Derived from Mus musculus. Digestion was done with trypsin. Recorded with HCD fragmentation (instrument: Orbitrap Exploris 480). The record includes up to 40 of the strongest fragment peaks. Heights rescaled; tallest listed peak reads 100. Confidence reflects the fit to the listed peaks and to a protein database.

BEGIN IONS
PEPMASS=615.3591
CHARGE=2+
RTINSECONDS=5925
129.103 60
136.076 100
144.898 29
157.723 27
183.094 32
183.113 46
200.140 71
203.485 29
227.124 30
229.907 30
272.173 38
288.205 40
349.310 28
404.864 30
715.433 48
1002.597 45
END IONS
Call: KASTNNRGLLR, 0.60
Fragment annotation: 288.205 [y2]; 200.140 [b2]; 183.113 [b2-NH3]